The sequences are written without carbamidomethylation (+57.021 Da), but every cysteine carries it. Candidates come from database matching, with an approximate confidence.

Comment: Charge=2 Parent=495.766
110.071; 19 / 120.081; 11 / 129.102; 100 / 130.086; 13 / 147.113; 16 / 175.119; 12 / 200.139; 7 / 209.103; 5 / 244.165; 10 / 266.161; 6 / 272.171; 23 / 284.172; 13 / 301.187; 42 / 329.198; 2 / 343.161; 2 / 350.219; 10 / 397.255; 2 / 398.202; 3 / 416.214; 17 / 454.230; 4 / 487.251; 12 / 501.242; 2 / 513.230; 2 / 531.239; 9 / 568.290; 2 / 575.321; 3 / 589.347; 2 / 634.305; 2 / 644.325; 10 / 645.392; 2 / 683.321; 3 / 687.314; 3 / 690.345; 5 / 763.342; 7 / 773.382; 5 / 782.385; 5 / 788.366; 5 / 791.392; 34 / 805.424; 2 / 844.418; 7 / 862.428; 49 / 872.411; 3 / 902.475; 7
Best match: KAFLDN(deam)GPK (confidence 99%)
Theoretical neutral mass: 989.5182 Da; Matched intensity: 72%; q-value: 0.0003; From protein: Eukaryotic translation initiation factor 4 gamma 2 (EIF4G2, P78344); Taxon: Homo sapiens; Precursor neutral mass: 989.517 Da
Peak annotations: y1-H2O = 129.102; y8 = 862.428; y3 = 301.187; y7 = 791.392; y4 = 416.214; y1 = 147.113; y1-NH3 = 130.086; precursor-NH3^2+ = 487.251; immonium F = 120.081; y2 = 244.165; y6 = 644.325; y5 = 531.239; b2 = 200.139; b8 = 844.418; b6 = 690.345; y7-H2O = 773.382; b5 = 575.321; y4-H2O = 398.202; b3-H2O = 329.198; y5-H2O = 513.230

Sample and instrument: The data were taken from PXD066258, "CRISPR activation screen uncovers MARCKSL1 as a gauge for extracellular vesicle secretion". Sample source (organism): Homo sapiens. Digestion enzyme: trypsin. The peptide ions were fragmented by HCD.